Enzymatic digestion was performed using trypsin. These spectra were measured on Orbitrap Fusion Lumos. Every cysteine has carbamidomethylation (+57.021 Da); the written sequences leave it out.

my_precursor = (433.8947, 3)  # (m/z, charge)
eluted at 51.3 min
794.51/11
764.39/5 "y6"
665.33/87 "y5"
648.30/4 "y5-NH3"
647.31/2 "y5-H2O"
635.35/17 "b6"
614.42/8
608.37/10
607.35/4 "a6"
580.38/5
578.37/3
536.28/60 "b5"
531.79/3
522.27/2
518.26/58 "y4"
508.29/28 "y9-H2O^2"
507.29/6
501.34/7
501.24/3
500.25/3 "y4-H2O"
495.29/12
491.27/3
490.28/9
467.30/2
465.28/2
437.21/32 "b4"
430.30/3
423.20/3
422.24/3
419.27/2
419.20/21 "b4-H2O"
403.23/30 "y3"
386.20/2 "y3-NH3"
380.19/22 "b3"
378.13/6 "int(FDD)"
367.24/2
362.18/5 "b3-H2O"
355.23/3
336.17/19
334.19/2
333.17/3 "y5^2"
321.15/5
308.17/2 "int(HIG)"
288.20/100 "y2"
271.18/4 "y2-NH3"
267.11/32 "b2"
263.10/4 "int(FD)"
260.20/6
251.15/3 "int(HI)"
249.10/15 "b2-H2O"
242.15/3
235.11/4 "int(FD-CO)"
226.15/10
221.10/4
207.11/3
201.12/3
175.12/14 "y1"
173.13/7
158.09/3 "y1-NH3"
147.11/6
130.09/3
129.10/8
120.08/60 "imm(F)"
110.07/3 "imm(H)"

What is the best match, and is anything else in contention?
EHIGVVFDDLR
Est. probability: 99%

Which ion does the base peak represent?
At m/z 288.20: y2, corresponding to the last 2 residues (LR), charge 1+.

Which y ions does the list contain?
y1, y2, y3, y4, y5 and y6.

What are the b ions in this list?
b2, b3, b4, b5 and b6.